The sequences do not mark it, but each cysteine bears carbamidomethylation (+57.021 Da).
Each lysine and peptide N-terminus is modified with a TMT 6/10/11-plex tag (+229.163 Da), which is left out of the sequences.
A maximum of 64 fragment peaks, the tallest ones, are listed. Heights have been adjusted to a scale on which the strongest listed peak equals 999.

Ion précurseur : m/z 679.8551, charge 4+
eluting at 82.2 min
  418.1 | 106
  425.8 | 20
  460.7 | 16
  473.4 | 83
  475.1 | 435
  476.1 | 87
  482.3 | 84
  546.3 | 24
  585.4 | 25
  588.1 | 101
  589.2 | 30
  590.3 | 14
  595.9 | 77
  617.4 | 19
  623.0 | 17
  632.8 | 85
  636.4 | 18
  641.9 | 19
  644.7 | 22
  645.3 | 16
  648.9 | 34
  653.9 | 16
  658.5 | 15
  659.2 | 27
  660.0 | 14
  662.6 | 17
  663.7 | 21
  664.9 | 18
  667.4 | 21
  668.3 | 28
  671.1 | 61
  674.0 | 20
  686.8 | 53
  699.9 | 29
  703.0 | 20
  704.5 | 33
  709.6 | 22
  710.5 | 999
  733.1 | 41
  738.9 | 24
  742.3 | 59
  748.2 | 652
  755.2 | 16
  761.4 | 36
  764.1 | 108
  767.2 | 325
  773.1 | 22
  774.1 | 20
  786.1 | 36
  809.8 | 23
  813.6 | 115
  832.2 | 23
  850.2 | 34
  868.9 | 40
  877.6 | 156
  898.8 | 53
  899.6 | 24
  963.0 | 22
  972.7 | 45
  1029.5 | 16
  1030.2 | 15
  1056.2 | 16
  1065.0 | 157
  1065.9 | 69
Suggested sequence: LSFGDTLQVQNVHGAFNALGGADR - 90%
PTMs: only the fixed ones | Calculated monoisotopic mass: 2715.3932 Da | Taxon: Mus musculus
Peak assignments:
y4	418.1
y5	475.1
y5 13C	476.1
b7++	482.3
y6	588.1
y6 13C	589.2
y7	659.2
y7 13C	660.0
y14++	699.9
y15++	764.1
y16++	813.6
y17++	877.6
b16++	972.7
b18++	1065.0

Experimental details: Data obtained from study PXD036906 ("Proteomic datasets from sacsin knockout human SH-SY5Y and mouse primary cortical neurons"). Organism of origin: Mus musculus. Proteins were subjected to digestion with trypsin. Fragmentation | CID. Fragments were measured at unit resolution, so match them within 0.5 m/z.